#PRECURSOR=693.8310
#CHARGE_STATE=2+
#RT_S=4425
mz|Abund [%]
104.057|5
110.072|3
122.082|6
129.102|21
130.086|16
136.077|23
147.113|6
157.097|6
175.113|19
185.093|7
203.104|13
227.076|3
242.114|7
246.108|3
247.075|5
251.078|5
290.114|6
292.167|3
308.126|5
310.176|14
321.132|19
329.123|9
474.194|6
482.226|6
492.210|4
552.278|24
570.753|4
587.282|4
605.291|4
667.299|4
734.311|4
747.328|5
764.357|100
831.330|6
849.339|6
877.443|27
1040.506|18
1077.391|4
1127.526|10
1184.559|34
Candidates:
- TTGSYLPDTFER (prob. 99%)
Mass error: +0.8 ppm | Intensity explained: 60% | Observed mass: 1385.647 Da | Residues the ladder does not order: G3-S4, T9-R12
Ion assignments: [(136.077, "Imm-Y"), (185.093, "b2-H2O"), (203.104, "b2"), (242.114, "b3-H2O"), (246.108, "int. TGS"), (290.114, "int. GSY-H2O"), (308.126, "int. GSY"), (492.210, "b5-H2O"), (552.278, "y4"), (605.291, "b6-H2O"), (667.299, "y5"), (747.328, "y6-NH3"), (764.357, "y6"), (877.443, "y7"), (1040.506, "y8"), (1184.559, "y10")]

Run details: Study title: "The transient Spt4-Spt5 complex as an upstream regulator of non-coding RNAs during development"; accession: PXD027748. The sample material stems from Paramecium tetraurelia. The sample: material: whole-cell extract; time: beginning of sexual cycle (meiosis); medium: WGP medium, then starved; extract: anti-FLAG immunoprecipitate. The peptides come from proteins digested with trypsin. The instrument used was Q Exactive.